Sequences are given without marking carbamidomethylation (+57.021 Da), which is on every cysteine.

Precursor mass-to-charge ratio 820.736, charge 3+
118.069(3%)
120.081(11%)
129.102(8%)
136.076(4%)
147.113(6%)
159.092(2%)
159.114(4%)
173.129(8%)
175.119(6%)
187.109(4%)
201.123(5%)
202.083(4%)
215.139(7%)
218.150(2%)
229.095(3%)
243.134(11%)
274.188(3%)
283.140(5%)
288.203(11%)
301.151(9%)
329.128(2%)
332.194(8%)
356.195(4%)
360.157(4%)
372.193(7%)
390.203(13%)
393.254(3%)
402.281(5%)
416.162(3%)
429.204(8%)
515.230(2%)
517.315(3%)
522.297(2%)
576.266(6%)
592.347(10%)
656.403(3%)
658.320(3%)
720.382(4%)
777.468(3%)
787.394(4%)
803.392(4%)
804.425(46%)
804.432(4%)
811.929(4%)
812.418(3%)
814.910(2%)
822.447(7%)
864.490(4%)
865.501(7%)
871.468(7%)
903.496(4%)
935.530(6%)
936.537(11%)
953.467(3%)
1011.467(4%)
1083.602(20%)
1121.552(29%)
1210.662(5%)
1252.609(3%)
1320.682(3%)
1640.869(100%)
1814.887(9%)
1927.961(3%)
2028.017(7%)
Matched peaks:
ion	m/z
y1+	147.113
y2+	218.150
y3+	332.194
y5+	592.347
y7+	804.425
y8+	903.496
y12+	1320.682
y15++	814.910
y16+	1814.887
y17+	1927.961
b2+	187.109
b3+	301.151
y1-H2O+	129.102
y2-NH3+	201.123
y7-NH3+	787.394
b3-H2O+	283.140
b5-H2O+	515.230
a2+	159.114
int. PDF	360.157
int. PDFLNA	658.320
immonium F	120.081
immonium W	159.092
ID: VSNMTIWGNHSTTQVPDFLNAK (0.99)
PTMs: none; Chemical formula: C108H166N30O34S; Calculated mass: 2459.1903 Da; Share of listed intensity explained: 31%; Bond coverage: 12 of 21; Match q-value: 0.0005; Source protein: malate dehydrogenase (NADP(+)) (LOC100837587, I1I014); Taxon: Brachypodium distachyon; Neutral mass: 2459.186 Da; Order not fixed by the main ion series: V1-S2, M4-T5, G8-H10, S11-Q14, P16-D17, F18-L19

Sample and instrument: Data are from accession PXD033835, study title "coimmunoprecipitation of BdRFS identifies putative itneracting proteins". The sample comes from Brachypodium distachyon. Sample details: material: leaf; health: healthy; extract: co-immunoprecipitation eluate, in-gel trypsin digest. The protease used was trypsin. The instrument in this experiment was Q Exactive HF. Charge deconvolution was applied to those fragments whose charge was readable.